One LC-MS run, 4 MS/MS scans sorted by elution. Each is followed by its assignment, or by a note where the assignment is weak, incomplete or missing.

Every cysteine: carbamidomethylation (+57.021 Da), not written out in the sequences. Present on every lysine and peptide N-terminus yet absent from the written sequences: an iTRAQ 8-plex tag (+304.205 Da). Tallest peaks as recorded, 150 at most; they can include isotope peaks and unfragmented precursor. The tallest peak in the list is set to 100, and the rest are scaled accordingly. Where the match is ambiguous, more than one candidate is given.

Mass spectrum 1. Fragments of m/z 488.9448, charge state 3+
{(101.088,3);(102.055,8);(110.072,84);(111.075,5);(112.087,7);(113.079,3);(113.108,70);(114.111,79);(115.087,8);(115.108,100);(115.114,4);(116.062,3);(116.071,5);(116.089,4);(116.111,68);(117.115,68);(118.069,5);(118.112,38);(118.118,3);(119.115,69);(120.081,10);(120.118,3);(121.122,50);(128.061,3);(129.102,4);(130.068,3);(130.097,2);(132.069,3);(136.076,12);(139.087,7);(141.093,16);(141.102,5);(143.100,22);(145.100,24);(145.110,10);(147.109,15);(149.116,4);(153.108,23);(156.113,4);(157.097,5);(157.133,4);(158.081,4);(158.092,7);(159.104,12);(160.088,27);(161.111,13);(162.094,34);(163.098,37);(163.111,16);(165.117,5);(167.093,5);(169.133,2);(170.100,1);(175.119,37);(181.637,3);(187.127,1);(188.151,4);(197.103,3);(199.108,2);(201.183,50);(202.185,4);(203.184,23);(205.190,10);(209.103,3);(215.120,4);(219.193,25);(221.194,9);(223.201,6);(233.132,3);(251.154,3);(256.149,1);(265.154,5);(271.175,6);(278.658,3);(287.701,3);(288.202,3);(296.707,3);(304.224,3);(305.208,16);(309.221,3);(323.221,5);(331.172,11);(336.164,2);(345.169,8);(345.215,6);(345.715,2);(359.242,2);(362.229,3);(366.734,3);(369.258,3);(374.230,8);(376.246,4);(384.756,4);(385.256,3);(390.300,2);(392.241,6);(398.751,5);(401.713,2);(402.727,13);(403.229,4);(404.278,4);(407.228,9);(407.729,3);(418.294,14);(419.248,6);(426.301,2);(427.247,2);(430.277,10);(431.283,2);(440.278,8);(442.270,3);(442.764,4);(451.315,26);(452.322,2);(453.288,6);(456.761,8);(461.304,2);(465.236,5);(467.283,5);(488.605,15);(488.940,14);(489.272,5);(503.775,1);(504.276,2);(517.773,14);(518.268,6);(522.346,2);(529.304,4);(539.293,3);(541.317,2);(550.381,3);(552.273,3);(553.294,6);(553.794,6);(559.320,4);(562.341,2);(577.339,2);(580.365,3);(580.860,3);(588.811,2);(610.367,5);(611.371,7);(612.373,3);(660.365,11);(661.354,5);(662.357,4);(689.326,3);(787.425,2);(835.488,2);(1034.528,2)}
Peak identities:
175.119 y1 +R
288.202 y2 +I
359.242 y3 +A
430.277 y4 +A
559.320 y5 +E
660.365 y6 +T
418.294 b1 +L
287.701 b2^2+ +R
345.215 b3^2+ +D
402.727 b4^2+ +D
1034.528 b6 +TE
517.773 b6^2+
553.294 b7^2+ +A
588.811 b8^2+ +A
158.092 y1-NH3
271.175 y2-NH3
541.317 y5-H2O
787.425 b4-NH3
390.300 a1
488.605 precursor^3+
102.055 imm E
112.087 imm R-NH3
113.108 reporter
114.111 reporter
115.108 reporter
115.114 reporter
116.111 reporter
117.115 reporter
118.112 reporter
118.118 reporter
119.115 reporter
120.118 reporter
121.122 reporter
345.715 b3^2+ 13C
403.229 b4^2+ 13C
431.283 y4 13C
488.940 precursor^3+ 13C
489.272 precursor^3+ 13C2
553.794 b7^2+ 13C
Top candidate: LRDDTEAAIR isolated at M+1 (prob. 0.90)
Theoretical neutral mass: 1462.8047 Da; Explained intensity: 47%; Cleavages seen: 9 of 9

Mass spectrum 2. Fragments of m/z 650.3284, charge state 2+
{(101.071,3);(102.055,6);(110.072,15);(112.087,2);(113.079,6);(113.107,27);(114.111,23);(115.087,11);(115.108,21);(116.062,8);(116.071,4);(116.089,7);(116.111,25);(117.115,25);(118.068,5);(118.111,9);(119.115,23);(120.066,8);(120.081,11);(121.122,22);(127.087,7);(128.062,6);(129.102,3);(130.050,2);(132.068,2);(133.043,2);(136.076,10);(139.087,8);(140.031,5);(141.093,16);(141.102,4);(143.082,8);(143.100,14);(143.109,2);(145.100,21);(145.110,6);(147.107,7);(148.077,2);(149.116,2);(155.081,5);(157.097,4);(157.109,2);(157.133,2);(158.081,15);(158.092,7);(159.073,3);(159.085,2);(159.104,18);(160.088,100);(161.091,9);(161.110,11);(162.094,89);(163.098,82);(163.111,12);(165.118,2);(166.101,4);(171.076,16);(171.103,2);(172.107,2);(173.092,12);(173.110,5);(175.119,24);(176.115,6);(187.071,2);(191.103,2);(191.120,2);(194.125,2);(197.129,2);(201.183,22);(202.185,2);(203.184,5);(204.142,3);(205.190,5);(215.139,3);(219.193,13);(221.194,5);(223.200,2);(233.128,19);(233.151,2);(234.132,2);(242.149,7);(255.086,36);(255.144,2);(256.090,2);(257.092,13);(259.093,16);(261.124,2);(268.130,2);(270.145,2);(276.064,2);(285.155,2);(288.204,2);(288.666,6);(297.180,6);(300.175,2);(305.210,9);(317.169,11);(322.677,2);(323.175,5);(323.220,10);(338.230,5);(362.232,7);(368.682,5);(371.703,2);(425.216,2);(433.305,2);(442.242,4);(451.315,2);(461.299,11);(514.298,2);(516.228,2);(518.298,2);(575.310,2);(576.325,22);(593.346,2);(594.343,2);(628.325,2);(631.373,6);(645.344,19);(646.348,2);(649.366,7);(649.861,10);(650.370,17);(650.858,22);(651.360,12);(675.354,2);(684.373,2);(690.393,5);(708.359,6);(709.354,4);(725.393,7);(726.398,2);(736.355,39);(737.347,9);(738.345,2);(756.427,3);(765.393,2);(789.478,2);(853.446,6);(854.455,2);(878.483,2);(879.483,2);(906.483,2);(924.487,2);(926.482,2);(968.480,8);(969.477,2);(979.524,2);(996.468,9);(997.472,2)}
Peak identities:
191.103 y2 +AT
362.232 b1 +G
461.299 b2 +V
576.325 b3 +D
736.355 b4 +C
996.468 b6 +PY
102.055 y1-H2O
173.092 y2-H2O
433.305 a2
708.359 a4
968.480 a6
133.043 imm C(cam)
136.076 imm Y
305.210 cleaved tag
113.107 reporter
114.111 reporter
115.108 reporter
116.111 reporter
117.115 reporter
118.111 reporter
119.115 reporter
121.122 reporter
969.477 a6 13C
997.472 b6 13C
Top candidate: GVDCPYLAT (prob. 0.70); alternatively something else (prob. 0.30)

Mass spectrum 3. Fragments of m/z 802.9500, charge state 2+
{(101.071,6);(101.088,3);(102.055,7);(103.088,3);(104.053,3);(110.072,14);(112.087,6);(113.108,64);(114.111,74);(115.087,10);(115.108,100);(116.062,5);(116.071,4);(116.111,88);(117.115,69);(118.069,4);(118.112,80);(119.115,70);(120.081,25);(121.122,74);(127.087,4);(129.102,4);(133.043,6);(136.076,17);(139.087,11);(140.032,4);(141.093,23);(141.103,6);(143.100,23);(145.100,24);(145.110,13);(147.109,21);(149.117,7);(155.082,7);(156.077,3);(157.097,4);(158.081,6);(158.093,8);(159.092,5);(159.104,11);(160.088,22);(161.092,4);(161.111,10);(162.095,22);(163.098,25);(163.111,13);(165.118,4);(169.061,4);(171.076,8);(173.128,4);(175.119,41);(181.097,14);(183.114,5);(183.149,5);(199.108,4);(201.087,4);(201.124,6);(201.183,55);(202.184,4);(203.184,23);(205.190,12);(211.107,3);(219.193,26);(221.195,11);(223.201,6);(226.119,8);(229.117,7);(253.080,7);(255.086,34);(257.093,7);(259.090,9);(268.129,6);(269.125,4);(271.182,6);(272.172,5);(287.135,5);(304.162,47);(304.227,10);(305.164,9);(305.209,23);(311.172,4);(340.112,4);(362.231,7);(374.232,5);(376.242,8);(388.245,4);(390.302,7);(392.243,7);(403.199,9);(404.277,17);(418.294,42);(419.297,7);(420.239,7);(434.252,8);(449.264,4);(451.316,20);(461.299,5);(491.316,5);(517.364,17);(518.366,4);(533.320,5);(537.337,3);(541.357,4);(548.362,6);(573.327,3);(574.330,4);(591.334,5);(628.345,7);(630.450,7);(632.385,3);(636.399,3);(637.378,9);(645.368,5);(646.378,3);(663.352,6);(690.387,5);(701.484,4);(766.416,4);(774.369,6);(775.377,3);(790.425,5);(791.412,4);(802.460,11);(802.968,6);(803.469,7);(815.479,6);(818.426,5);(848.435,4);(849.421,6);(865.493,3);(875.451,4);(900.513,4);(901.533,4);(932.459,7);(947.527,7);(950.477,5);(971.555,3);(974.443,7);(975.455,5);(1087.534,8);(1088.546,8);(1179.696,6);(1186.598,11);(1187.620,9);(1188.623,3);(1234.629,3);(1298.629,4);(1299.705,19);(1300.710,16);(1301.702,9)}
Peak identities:
175.119 y1 +R
304.162 y2 +E
774.369 y7
974.443 y9 +AE
1087.534 y10 +L
1186.598 y11 +V
418.294 b1 +L
517.364 b2 +V
630.450 b3 +L
701.484 b4 +A
158.093 y1-NH3
287.135 y2-NH3
390.302 a1
101.071 imm Q
102.055 imm E
112.087 imm R-NH3
305.209 cleaved tag
113.108 reporter
114.111 reporter
115.108 reporter
116.111 reporter
117.115 reporter
118.112 reporter
119.115 reporter
121.122 reporter
305.164 y2 13C
419.297 b1 13C
518.366 b2 13C
775.377 y7 13C
1088.546 y10 13C
Top candidate: LVLAEAQVGDER isolated at M+1 (prob. 0.99)
Theoretical neutral mass: 1602.8884 Da; Explained intensity: 47%; Cleavages seen: 7 of 11

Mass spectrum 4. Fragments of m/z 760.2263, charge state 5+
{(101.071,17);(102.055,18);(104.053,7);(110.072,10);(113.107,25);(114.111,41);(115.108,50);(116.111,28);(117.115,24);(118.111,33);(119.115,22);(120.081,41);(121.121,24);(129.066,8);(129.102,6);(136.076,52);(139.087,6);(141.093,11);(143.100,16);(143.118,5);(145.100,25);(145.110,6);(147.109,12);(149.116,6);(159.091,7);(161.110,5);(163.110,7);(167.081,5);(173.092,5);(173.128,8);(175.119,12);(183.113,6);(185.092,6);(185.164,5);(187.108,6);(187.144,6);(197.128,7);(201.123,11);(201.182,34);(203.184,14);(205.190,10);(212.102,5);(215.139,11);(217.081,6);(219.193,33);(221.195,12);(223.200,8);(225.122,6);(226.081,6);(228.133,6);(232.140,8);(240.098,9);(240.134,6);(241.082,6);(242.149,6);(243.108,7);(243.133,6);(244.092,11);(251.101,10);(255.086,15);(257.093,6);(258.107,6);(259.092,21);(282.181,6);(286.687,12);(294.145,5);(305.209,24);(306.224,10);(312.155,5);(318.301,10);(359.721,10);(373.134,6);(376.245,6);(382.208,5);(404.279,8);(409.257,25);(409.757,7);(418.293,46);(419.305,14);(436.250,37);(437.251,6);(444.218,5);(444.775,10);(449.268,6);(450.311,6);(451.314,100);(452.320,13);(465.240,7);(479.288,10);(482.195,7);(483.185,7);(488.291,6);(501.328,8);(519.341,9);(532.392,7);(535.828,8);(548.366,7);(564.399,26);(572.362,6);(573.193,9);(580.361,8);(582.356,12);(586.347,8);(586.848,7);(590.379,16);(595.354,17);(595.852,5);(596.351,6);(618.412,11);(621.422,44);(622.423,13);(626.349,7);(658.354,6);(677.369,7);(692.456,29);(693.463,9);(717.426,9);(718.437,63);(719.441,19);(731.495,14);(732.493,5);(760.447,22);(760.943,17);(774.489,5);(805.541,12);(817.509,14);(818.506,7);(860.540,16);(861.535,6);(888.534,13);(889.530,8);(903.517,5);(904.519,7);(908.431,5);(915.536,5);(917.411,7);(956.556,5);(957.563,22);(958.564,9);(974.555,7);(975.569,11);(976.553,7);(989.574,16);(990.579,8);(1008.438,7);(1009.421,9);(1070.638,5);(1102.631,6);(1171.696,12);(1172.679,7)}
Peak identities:
451.314 y1 +K
564.399 y2 +L
621.422 y3 +G
692.456 y4 +A
805.541 y5 +L
418.293 b1 +L
519.341 b2 +T
590.379 b3 +A
718.437 b4 +Q
817.509 b5 +V
888.534 b6 +A
975.569 b7 +S
501.328 b2-H2O
572.362 b3-H2O
957.563 b7-H2O
1070.638 b8-H2O
1171.696 b9-H2O
1172.679 b9-NH3
860.540 a6
242.149 internal-LAG
373.134 internal-DQE
101.071 imm Q
102.055 imm E
305.209 cleaved tag
113.107 reporter
114.111 reporter
115.108 reporter
116.111 reporter
117.115 reporter
118.111 reporter
119.115 reporter
121.121 reporter
452.320 y1 13C
622.423 y3 13C
693.463 y4 13C
719.441 b4 13C
818.506 b5 13C
889.530 b6 13C
958.564 b7-H2O 13C
Top candidate: LTAQVASLTSELTTLNATIQQQDQELAGLK isolated at M+3 (prob. 0.80); alternatively something else (prob. 0.20)

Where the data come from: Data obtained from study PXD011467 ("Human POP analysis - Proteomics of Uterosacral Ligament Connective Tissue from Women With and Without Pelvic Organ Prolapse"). Biological source: Homo sapiens. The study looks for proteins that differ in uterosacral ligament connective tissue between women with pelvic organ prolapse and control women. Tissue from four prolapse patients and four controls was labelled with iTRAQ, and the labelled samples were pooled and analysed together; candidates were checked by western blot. The sample: material: uterosacral ligament connective tissue. The sample was digested using trypsin. Acquired on Q Exactive.